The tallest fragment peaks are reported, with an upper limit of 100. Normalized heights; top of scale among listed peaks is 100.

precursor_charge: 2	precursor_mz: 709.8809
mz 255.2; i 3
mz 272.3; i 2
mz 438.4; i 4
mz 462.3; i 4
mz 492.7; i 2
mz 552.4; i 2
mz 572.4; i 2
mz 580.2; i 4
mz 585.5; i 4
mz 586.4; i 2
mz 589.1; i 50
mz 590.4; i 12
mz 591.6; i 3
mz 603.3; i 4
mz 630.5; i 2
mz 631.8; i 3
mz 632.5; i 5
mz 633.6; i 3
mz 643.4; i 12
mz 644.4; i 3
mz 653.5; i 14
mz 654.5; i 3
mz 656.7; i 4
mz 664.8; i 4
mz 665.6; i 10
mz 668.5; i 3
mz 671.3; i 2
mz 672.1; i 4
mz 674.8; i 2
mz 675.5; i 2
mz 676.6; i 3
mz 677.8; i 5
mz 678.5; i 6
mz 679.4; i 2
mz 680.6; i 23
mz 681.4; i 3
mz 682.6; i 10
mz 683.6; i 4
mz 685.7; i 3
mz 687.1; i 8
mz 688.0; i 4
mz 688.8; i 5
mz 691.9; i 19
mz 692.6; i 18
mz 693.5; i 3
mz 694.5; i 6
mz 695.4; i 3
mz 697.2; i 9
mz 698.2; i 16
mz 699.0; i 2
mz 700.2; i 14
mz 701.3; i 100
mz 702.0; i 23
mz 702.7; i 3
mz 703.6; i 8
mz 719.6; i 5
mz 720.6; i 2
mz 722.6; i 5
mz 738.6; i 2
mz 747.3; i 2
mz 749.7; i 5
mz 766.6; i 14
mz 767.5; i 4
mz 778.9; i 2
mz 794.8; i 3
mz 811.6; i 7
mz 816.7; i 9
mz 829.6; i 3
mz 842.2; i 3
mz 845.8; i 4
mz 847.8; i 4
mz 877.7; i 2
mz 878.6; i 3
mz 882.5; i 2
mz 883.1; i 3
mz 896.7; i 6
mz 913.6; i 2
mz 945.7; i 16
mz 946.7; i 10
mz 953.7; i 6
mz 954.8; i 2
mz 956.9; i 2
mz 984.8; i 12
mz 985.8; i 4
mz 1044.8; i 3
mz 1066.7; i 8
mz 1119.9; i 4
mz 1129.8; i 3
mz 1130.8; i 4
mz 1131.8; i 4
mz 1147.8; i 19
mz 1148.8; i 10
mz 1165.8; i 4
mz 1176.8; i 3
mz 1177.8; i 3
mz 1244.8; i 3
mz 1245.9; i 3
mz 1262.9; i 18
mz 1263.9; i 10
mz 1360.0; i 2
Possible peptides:
* RPVLGGGEFAYPR (99%)
Chemical formula: C65H99N19O17 | Calculated mass: 1417.7466 Da | Mass error: +0.4 ppm | Intensity explained: 34% | Bond coverage: 8 of 12 | Measured neutral mass: 1417.747 Da | Residues whose order the peaks leave open: G5-E8, P12-R13
Interpreted peaks:
653.5,y5
654.5,y5 iso1
701.3,parent-H2O²⁺
738.6,a8
749.7,b8-NH3
766.6,b8
767.5,b8 iso1
878.6,y8-H2O
913.6,b9
953.7,y9
954.8,y9 iso1
984.8,b10
985.8,b10 iso1
1066.7,y10
1129.8,b11-H2O
1130.8,b11-NH3
1147.8,b11
1148.8,b11 iso1
1165.8,y11
1262.9,y12
1263.9,y12 iso1

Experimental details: Origin (species): Selaginella moellendorffii. Sample details: run type: fraction series; material: green tissue; extract: native protein extract, size exclusion chromatography; fraction: SEC fraction 06. The peptides come from proteins digested with trypsin. MS/MS acquired on Orbitrap Fusion Lumos. Fragment masses are of low resolution, good to about 0.5 m/z.